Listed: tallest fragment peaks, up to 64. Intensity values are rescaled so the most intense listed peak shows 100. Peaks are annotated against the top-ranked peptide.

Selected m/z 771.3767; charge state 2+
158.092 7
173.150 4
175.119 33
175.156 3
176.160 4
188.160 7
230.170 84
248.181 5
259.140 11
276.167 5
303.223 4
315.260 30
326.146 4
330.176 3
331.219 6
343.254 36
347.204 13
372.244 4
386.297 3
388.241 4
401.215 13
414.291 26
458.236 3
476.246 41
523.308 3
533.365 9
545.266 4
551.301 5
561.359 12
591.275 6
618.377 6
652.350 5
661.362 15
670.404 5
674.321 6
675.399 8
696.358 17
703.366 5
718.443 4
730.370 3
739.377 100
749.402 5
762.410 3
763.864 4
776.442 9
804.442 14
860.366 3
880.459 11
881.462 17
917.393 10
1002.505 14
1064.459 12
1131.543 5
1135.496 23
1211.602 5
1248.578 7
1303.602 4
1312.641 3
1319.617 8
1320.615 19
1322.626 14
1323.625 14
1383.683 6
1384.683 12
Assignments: 158.092: y1-17; 175.119: y1; 230.170: cleaved tag; 259.140: y2-17; 276.167: y2; 315.260: a1; 330.176: y3-17; 343.254: b1; 347.204: y3; 386.297: a2; 414.291: b2; 458.236: y4-18; 476.246: y4; 533.365: a3; 561.359: b3; 591.275: y5; 618.377: b4; 675.399: b5; 739.377: parent-64(2+); 804.442: b6; 917.393: y9-64; 1002.505: b8-64; 1064.459: y10-64; 1135.496: y11-64; 1248.578: b10-18
Best candidate: (tmt)-IAFGGEM(ox)DEATR - 99%
Modified residues: a TMT 6/10/11-plex tag on the N-terminus and oxidation on M7
Elemental formula: C62[13C]4H105N16[15N]O23S
Precursor error: -0.4 ppm
Intensity explained: 66%
Observed mass: 1540.739 Da
Stretches of unproven order: none

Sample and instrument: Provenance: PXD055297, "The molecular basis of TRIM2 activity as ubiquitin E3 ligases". The study covers Homo sapiens and Mus musculus. Sample conditions: method: TMT isobaric labelling, high pH reversed-phase fractionation, nanoLC-MS/MS DDA; fraction: fraction 10. For digestion, trypsin was used. Fragmentation type: HCD.